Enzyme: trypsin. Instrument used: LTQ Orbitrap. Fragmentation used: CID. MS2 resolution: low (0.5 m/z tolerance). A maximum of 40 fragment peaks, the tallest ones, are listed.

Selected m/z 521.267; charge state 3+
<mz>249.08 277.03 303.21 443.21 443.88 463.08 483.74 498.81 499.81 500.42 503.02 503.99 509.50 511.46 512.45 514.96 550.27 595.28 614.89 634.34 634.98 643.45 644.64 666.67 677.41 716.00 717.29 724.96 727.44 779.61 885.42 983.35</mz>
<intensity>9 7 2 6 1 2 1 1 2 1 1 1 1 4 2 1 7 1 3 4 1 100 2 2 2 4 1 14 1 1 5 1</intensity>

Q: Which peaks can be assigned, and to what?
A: 249.08 is a2, 277.03 is b2, 443.21 is y8++, 499.81 is y9++, 550.27 is y10++, 614.89 is y11++, 634.34 is y12-H2O++, 643.45 is y12++, 716.00 is y13-H2O++, 724.96 is y13++, 885.42 is y8

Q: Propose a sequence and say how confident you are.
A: IYGETIPAPSDDKR
Conf.: 99%
Not ruled out: none found

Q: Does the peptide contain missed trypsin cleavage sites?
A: After K13; 1 in total.

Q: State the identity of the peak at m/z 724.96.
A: m/z 724.96 is y13++: the last 13 residues (YGETIPAPSDDKR), charge 2+.

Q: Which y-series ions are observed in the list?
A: y8, y9, y10, y11, y12 and y13.

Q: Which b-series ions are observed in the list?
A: b2.